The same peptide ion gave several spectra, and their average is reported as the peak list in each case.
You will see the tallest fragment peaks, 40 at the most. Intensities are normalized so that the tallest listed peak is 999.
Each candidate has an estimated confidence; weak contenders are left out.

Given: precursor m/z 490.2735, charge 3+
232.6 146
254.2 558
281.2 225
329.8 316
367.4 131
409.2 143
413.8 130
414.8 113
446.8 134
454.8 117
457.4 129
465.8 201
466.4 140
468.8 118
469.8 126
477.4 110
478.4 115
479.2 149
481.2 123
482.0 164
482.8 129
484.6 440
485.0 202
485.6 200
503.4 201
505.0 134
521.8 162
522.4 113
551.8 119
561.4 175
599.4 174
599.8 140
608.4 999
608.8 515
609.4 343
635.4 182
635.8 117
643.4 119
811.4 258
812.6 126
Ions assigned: 409.2 = y3 +YAR, 643.4 = y5 +SF, 811.4 = y7 +PA, 454.8 = y8²⁺ +P, 503.4 = y9²⁺ +P, 551.8 = y10²⁺ +P, 608.4 = y11²⁺ +L, 254.2 = b2 +RP, 367.4 = b3 +L, 561.4 = b5 +PP, 281.2 = b5²⁺, 329.8 = b6²⁺ +P, 413.8 = b8²⁺ +PA, 457.4 = b9²⁺ +S, 521.8 = b10-H2O²⁺, 484.6 = parent-H2O³⁺, 812.6 = y7+i
Interpretation: RPLPPPPASFYAR (firm, 99%)
Modifications: none; Chemical formula: C70H105N19O16; Matched intensity: 53%; Backbone bonds with an ion: 8 of 12

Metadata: The specimen is from Danio rerio. Fragmentation method: CID. Fragment masses are of low resolution, good to about 0.5 m/z.